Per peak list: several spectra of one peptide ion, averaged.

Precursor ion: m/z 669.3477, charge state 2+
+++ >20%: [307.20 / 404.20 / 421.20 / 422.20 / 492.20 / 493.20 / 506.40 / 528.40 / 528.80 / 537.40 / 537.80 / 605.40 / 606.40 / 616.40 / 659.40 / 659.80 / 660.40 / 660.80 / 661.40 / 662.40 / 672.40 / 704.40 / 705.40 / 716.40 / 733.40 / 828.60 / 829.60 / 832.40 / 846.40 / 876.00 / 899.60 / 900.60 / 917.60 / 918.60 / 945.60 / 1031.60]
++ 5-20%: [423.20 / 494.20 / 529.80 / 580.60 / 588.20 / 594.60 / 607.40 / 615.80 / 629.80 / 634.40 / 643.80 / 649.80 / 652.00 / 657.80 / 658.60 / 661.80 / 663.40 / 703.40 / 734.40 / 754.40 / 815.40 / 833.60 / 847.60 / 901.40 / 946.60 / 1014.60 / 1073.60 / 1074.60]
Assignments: 421.20 is y3, 492.20 is y4, 605.40 is y5, 917.60 is b8, 660.80 is parent-H2O++, 846.40 is b7, 704.40 is y6, 945.60 is y8, 899.60 is b8-H2O, 832.40 is y7, 307.20 is y2, 733.40 is b6, 606.40 is y5 isotope, 493.20 is y4 isotope, 404.20 is y3-NH3, 716.40 is b6-NH3, 918.60 is b8 isotope, 422.20 is y3 isotope, 616.40 is b5-H2O, 1031.60 is b9, 506.40 is b4, 537.40 is y9++, 946.60 is y8 isotope, 833.60 is y7 isotope, 847.60 is b7 isotope, 634.40 is b5, 734.40 is b6 isotope, 815.40 is y7-NH3, 1073.60 is y9
Sequence: TYQLQVLANC[Carbamidomethyl]K (99%)
PTMs: carbamidomethylation on C10 | Formula: C58H96N16O18S | Calculated mass: 1336.6809 Da | Intensity explained: 56% | Bond coverage: 8 of 10

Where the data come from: The sample originates from Danio rerio. Fragmentation was carried out by CID. Fragment tolerance: 0.5 m/z.